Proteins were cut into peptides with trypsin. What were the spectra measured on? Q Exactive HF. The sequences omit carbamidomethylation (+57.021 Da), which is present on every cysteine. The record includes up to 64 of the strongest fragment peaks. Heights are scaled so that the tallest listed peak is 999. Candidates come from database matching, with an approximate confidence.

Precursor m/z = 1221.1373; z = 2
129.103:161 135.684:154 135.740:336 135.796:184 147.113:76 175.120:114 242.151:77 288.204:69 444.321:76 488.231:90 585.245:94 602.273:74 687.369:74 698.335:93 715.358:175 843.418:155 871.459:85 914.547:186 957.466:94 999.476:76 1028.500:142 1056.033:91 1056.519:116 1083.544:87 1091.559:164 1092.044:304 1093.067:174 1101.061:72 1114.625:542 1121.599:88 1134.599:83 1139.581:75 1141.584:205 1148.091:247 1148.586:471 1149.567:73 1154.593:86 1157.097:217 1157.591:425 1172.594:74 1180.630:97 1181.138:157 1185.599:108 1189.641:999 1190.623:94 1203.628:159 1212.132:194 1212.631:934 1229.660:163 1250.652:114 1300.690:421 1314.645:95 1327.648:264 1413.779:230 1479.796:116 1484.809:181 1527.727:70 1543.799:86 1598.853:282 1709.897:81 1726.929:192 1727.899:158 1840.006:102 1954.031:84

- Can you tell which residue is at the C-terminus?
  That is lysine (K).

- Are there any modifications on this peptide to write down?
  Nope.

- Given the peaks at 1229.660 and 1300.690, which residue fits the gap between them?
  That is a gap of 71.030, so it matches alanine (A) (residue mass 71.037).

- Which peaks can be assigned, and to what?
  y_1	147.113
y_4	444.321
y_8	914.547
y_10	1114.625
y_11	1229.660
y_12	1300.690
y_13	1413.779
y_14	1484.809
y_15	1598.853
y_16	1726.929
y_17	1840.006
y_18	1954.031
y_20++	1093.067
y_21++	1157.097
b_4	488.231
b_5	602.273
b_6	715.358
b_7	843.418
b_8	957.466
b_9	1028.500
b_10	1141.584
b_11	1212.631
b_12	1327.648
b_14	1527.727
b_18++	999.476
b_19++	1056.033
b_20++	1091.559
b_21++	1148.091
y_1-H2O	129.103
y_16-NH3	1709.897
y_21-NH3++	1148.586
b_5-NH3	585.245
b_6-NH3	698.335
b_21-NH3++	1139.581
a_6	687.369
precursor-H2O++	1212.132
LQ internal	242.151
y_21++ isotope	1157.591

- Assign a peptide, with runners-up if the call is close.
  KQCANLQNAIADAEQRGELALK
Confidence: confident